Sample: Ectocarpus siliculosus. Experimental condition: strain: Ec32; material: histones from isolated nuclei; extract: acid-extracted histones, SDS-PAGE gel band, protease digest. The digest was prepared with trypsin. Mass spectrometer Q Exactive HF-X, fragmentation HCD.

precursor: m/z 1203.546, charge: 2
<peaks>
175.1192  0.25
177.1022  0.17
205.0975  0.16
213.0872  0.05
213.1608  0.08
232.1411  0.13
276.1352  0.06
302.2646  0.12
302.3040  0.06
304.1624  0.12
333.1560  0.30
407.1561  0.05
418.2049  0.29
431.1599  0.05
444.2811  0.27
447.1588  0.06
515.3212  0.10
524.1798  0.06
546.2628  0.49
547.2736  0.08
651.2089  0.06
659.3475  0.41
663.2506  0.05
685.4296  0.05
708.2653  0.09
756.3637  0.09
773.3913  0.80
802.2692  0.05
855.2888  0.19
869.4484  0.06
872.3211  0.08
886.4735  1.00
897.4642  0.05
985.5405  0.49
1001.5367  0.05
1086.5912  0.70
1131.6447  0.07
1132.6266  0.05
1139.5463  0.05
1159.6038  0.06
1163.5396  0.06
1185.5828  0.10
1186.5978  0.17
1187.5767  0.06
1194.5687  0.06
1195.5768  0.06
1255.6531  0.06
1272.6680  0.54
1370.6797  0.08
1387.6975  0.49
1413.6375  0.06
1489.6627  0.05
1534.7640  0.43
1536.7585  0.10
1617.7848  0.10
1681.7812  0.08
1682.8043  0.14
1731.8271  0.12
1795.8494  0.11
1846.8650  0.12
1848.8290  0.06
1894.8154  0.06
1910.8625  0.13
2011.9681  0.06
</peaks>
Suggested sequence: GFQYDNM(ox)FDWTVLNLQNER, probability 99%
Modified residues: oxidation on M7
Intensity explained: 72%
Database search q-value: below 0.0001
Protein match: Casein kinase I (CK, D7FMN1)
Observed mass: 2405.077 Da
Peak assignments: y1 at 175.1192; y2 at 304.1624; y3 at 418.2049; y4 at 546.2628; y5 at 659.3475; y6 at 773.3913; y7 at 886.4735; y8 at 985.5405; y9 at 1086.5912; y10 at 1272.6680; y11 at 1387.6975; y12 at 1534.7640; y14 at 1795.8494; y15 at 1910.8625; b2 at 205.0975; b3 at 333.1560; b7 at 872.3211; y6-NH3 at 756.3637; y7-NH3 at 869.4484; y10-NH3 at 1255.6531; y11-NH3 at 1370.6797; y15-CH4SO at 1846.8650; b6-NH3 at 708.2653; a2 at 177.1022; int VL at 213.1608; int FQ at 276.1352; int QYD at 407.1561; int DNM(ox)F at 524.1798